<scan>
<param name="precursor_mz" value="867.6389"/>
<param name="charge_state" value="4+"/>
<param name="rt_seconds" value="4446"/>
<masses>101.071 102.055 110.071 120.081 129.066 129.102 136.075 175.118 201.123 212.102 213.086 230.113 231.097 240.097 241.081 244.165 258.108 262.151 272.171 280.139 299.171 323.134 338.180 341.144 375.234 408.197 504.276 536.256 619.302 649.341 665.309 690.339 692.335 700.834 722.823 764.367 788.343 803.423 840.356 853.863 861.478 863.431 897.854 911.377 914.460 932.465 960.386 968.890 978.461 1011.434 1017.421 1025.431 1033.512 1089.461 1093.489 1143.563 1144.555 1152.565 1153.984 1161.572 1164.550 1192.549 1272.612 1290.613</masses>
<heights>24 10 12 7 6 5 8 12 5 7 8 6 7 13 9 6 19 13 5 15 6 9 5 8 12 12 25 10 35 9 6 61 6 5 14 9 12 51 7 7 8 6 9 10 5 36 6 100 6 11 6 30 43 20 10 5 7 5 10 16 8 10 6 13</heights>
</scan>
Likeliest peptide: AAHQQLDVDDVHDMMDDIQEQTELADEISR - high, 99%
PTMs: none | Calculated mass: 3466.5253 Da | Precursor error: +0.3 ppm | Explained intensity: 84% | Cleavages seen: 27 of 29 | Protein match: Charged multivesicular body protein 4b-like (LOC116300389, A0A6P8IEC3) | Observed mass: 3466.526 Da | Residues whose order the peaks leave open: A1-H3
Ions assigned:
175.12 y1
262.15 y2
375.23 y3
504.28 y4
619.30 y5
690.34 y6
803.42 y7
932.47 y8
1033.51 y9
1161.57 y10
1290.61 y11
280.14 b3
408.20 b4
536.26 b5
649.34 b6
764.37 b7
863.43 b8
978.46 b9
1093.49 b10
1192.55 b11
665.31 b12²⁺
722.82 b13²⁺
788.34 b14²⁺
853.86 b15²⁺
911.38 b16²⁺
968.89 b17²⁺
1025.43 b18²⁺
1089.46 b19²⁺
1153.98 b20²⁺
914.46 y8-H2O
1143.56 y10-H2O
1272.61 y11-H2O
700.83 y12-H2O²⁺
960.39 b17-NH3²⁺
201.12 internal IS
212.10 internal QT-H2O
213.09 internal TE-H2O
230.11 internal QT
231.10 internal TE
240.10 internal QE-H2O
258.11 internal QE
101.07 immonium Q
102.06 immonium E
110.07 immonium H

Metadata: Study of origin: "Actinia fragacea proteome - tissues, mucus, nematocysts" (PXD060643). Organism of origin: Actinia fragacea. Recorded for this sample: material: nematocysts; extract: SDT buffer protein extract, trypsin digest. Proteolysis: trypsin. Recorded on Q Exactive HF.